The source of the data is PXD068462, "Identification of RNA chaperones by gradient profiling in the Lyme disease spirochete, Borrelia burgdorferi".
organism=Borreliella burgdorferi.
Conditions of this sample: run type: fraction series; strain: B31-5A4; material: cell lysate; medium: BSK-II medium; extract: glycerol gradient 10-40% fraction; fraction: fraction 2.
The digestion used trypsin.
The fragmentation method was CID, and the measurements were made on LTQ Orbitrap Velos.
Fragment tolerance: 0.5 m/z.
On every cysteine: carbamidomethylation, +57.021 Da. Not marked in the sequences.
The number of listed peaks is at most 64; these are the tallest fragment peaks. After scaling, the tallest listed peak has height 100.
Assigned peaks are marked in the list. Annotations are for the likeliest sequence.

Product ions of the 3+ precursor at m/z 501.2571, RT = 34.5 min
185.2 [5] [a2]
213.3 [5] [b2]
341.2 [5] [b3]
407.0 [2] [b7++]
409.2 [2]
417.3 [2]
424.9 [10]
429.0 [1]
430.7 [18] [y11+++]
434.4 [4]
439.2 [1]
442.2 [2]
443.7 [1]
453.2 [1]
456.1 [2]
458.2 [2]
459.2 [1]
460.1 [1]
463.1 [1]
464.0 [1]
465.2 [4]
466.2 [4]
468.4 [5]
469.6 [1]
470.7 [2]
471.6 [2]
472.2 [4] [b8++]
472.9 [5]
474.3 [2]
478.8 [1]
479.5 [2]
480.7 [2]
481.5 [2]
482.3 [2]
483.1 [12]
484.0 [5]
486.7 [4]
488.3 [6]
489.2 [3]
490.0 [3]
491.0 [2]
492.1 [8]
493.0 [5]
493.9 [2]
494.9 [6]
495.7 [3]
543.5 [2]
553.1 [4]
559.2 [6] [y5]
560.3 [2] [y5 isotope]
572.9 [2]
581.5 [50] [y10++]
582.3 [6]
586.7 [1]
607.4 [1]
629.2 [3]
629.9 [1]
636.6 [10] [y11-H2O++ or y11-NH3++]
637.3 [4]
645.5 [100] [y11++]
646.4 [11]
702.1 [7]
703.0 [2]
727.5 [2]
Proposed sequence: VLQGEREMAAQNR (confidence 0.99)
Modified residues: none; Molecular formula: C60H104N22O21S; Monoisotopic mass: 1500.7467 Da; Matched intensity: 54%; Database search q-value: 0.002; Order not shown by the fragments: V1-L2, G4-E7, A9-R13